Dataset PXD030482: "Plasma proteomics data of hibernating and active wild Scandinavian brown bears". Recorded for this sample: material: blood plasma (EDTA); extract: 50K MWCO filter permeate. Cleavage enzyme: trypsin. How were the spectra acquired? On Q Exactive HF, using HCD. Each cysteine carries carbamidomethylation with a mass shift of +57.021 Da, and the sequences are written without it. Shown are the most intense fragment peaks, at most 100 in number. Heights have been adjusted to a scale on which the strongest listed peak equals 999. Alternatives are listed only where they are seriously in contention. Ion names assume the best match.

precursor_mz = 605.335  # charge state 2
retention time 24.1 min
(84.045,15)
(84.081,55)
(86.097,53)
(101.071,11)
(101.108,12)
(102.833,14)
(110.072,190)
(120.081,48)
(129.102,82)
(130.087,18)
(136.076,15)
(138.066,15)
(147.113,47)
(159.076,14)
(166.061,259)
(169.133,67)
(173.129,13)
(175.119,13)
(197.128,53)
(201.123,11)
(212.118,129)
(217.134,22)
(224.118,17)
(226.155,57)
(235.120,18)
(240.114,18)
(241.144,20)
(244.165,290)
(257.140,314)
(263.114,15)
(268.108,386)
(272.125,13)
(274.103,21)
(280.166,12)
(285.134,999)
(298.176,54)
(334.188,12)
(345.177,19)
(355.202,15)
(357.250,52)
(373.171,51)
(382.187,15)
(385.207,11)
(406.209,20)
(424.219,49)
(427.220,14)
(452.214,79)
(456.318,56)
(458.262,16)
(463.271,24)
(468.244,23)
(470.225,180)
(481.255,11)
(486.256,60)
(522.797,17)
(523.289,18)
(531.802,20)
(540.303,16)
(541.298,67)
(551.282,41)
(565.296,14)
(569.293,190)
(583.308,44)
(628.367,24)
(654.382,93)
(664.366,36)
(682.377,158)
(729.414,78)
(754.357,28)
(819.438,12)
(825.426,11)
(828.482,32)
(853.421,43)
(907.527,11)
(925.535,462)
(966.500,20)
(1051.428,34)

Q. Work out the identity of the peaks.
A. {"147.113": "y1", "244.165": "y2", "357.250": "y3", "456.318": "y4", "628.367": "y6", "729.414": "y7", "828.482": "y8", "925.535": "y9", "463.271": "y9^2", "531.802": "y10^2", "285.134": "b2", "382.187": "b3", "481.255": "b4", "754.357": "b7", "853.421": "b8", "966.500": "b9", "129.102": "y1-H2O", "130.087": "y1-NH3", "226.155": "y2-H2O", "907.527": "y9-H2O", "522.797": "y10-H2O^2", "523.289": "y10-NH3^2", "257.140": "a2", "825.426": "a8", "159.076": "int. TG", "169.133": "int. PV-CO", "173.129": "int. VT-CO", "197.128": "int. PV", "201.123": "int. VT", "235.120": "int. HP", "272.125": "int. GDV", "274.103": "int. TGD", "280.166": "int. PVT-H2O", "298.176": "int. PVT", "334.188": "int. HPV", "373.171": "int. VTGD", "385.207": "int. GDVL", "470.225": "int. PVTGD", "569.293": "int. PVTGDV", "84.081": "Imm-K-NH3", "86.097": "Imm-L/I", "101.108": "Imm-K", "110.072": "Imm-H", "120.081": "Imm-F"}

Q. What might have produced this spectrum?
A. FHPVTGDVLPK - very high, 99%

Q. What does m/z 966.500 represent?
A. The peak at m/z 966.500 belongs to b9, i.e. the first 9 residues (FHPVTGDVL), charge 1+.

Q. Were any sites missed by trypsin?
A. Zero.

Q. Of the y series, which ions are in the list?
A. y1, y2, y3, y4, y6, y7, y8, y9 and y10.